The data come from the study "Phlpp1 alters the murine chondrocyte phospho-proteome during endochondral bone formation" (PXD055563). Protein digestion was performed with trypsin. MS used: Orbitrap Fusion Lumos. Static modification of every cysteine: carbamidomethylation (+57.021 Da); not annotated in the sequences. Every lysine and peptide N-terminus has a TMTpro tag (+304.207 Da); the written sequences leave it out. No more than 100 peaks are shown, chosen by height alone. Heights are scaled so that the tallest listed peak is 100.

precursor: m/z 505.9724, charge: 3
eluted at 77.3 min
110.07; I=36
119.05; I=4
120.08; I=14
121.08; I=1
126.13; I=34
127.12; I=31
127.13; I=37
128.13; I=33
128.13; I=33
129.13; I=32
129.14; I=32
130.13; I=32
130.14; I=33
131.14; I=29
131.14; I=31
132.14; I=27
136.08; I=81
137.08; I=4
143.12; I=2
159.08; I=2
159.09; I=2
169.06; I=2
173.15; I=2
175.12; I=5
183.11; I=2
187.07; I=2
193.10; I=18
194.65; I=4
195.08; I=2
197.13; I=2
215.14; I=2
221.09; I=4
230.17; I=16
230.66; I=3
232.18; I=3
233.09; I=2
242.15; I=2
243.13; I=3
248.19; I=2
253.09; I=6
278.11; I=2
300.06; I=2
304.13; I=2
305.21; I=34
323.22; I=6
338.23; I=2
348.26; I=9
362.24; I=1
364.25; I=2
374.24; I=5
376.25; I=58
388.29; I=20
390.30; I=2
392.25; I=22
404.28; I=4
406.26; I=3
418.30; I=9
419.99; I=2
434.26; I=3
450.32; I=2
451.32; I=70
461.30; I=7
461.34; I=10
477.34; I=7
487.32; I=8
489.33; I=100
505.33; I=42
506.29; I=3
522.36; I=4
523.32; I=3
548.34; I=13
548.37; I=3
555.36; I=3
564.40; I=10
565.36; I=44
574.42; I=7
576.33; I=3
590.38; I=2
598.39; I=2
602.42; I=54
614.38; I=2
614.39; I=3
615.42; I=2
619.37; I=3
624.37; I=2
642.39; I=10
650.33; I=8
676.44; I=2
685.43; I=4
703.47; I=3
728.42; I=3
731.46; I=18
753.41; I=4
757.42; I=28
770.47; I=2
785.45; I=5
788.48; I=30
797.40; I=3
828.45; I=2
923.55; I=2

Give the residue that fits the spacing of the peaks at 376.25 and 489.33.
Between the peaks lies a gap of 113.08, matching leucine or isoleucine (L/I), for which the residue mass is 113.08.

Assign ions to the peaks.
| m/z | ion |
|---|---|
| 451.32 | y1 +K |
| 565.36 | y2 +N |
| 728.42 | y3 +Y |
| 785.45 | y4 +G |
| 376.25 | b1 +A |
| 489.33 | b2 +L |
| 602.42 | b3 +L |
| 731.46 | b4 +E |
| 788.48 | b5 +G |
| 548.34 | y2-17 |
| 770.47 | b5-18 |
| 348.26 | a1 |
| 461.34 | a2 |
| 574.42 | a3 |
| 703.47 | a4 |
| 159.08 | int. EG-28 |
| 169.06 | int. EG-18 |
| 187.07 | int. EG |
| 193.10 | int. GY-28 |
| 215.14 | int. LE-28 |
| 221.09 | int. GY |
| 243.13 | int. LE |
| 278.11 | int. YN |
| 136.08 | Imm-Y |
| 305.21 | intact tag |
| 126.13 | tag reporter |
| 127.12 | tag reporter |
| 127.13 | tag reporter |
| 128.13 | tag reporter |
| 128.13 | tag reporter |
| 129.13 | tag reporter |
| 129.14 | tag reporter |
| 130.13 | tag reporter |
| 130.14 | tag reporter |
| 131.14 | tag reporter |
| 131.14 | tag reporter |
| 132.14 | tag reporter |
| 137.08 | Imm-Y iso1 |

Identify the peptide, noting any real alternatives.
ALLEGYNK, probability 0.99

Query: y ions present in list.
y1, y2, y3 and y4.